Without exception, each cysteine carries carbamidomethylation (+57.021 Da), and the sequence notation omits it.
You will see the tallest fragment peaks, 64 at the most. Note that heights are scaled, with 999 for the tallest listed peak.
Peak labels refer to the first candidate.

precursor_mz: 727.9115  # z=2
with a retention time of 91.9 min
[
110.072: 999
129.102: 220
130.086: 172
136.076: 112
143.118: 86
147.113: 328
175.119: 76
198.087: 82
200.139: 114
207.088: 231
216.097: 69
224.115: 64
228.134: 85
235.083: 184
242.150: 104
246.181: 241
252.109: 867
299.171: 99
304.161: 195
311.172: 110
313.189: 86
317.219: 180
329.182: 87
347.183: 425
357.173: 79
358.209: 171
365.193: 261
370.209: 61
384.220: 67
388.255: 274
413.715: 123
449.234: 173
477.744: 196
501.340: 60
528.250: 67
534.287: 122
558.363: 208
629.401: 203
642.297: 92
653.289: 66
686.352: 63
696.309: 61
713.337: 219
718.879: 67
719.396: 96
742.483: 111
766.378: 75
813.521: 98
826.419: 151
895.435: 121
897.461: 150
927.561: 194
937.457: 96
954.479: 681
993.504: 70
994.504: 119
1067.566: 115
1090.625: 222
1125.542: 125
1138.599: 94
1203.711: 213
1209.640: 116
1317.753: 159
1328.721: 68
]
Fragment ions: 110.072: imm. H, 252.109: b2, 954.479: b9, 347.183: b3-H2O, 147.113: y1, 388.255: y4, 365.193: b3, 246.181: y2, 1090.625: y11, 129.102: y1-H2O, 713.337: b6, 1203.711: y12, 558.363: y6, 629.401: y7, 477.744: b9++, 927.561: y10, 235.083: b2-NH3, 317.219: y3, 449.234: b8++, 130.086: y1-NH3, 1317.753: y13, 826.419: b7, 897.461: b8, 413.715: b7++, 534.287: b10++, 1209.640: b12, 1067.566: b10, 200.139: NL-CO internal, 136.076: imm. Y, 742.483: y8, 242.150: LAG internal, 299.171: NAL internal, 813.521: y9, 719.396: parent-NH3++, 937.457: b9-NH3, 1138.599: b11, 642.297: b5, 313.189: ALAG internal, 228.134: NL internal, 224.115: a2, 696.309: b6-NH3, 370.209: NALA internal, 501.340: y5
Call: HNLYNALAGIAAVK (very high)
Calculated monoisotopic mass: 1453.8041 Da; Matched intensity: 81%; Cleavages seen: 13 of 13; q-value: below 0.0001; Measured neutral mass: 1453.808 Da; Residues whose order the peaks leave open: none

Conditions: The origin of the sample is Helicobacter cinaedi CCUG 18818 = ATCC BAA-847. Recorded for this sample: strain: ATCC BAA-847. Proteins were subjected to digestion with trypsin. Data acquired on Q Exactive HF.